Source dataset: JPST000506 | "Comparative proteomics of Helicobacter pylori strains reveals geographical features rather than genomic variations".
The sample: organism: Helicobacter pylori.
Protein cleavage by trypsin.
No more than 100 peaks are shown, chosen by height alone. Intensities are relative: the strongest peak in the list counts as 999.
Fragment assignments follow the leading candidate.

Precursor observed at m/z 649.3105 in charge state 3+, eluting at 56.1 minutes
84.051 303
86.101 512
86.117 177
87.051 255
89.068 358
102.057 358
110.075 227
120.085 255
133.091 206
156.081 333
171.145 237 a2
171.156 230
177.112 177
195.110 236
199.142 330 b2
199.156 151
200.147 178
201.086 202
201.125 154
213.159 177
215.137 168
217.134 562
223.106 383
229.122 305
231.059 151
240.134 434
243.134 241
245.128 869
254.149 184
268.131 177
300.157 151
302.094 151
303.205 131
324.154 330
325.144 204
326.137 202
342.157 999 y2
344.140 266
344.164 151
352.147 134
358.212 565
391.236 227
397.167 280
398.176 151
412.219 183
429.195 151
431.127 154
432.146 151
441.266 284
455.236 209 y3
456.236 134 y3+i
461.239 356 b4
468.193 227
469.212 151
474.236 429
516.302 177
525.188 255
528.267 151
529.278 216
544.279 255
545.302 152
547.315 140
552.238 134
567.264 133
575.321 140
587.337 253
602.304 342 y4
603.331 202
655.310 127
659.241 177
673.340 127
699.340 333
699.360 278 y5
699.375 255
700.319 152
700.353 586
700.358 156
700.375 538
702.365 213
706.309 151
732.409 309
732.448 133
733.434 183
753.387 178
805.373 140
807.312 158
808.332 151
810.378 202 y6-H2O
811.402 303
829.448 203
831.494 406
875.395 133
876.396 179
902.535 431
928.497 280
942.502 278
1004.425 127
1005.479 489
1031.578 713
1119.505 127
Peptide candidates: {"VVFDLNDSEVEPFLWH": 0.90}
Modified residues: none; Elemental formula: C92H128N20O27; Backbone bonds with an ion: 6 of 15; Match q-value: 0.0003; From protein: Iron ABC transporter substrate-binding protein (BIZ48_02305, A0A1Q9JAM3); Organism: Helicobacter pylori; Residues the ladder does not order: F3-D4, L5-E11, W15-H16